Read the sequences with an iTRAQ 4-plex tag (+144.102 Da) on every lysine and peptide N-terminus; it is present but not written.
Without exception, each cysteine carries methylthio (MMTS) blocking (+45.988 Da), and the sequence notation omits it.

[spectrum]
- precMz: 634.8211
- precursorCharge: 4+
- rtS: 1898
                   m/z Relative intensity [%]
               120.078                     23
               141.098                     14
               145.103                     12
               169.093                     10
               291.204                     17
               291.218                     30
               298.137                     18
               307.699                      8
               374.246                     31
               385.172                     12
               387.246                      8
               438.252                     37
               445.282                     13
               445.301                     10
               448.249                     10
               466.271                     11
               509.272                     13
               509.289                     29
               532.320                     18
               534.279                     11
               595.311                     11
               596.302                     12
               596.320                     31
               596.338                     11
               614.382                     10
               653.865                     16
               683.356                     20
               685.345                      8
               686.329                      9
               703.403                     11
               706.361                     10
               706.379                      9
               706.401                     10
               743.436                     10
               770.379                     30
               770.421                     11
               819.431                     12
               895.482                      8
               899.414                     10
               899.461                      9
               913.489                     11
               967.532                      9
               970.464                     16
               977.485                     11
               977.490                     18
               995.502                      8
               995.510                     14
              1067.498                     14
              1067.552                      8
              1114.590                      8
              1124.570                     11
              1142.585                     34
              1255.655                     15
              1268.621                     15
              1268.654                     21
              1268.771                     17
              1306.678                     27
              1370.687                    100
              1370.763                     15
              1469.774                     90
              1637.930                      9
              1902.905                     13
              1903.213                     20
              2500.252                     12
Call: M(ox)KNESTFIDVPAESSSAM(ox)K, probability 0.99
PTMs: oxidation on M1 and oxidation on M18 | Matched intensity: 51% | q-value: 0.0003 | Species: Arabidopsis thaliana | Order not shown by the fragments: M1-T6
Labelled peaks:
b9 1370.687
b10 1469.774
y2 438.252
b7 1142.585
y4 596.320
y1 291.218
y6 770.379
y3 509.289
y5 683.356
y4-CH4SO 532.320
b6-H2O 977.490
y8 970.464
b8 1255.655
b6 995.510
y9 1067.498
b12 2+ 819.431
int(PAES) 385.172
b7-H2O 1124.570
b4-CH4SO 743.436
y7 899.414
a7 1114.590
int(KN) 387.246

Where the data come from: Sample organism: Arabidopsis thaliana. Digest: trypsin. These spectra were measured on TripleTOF 5600.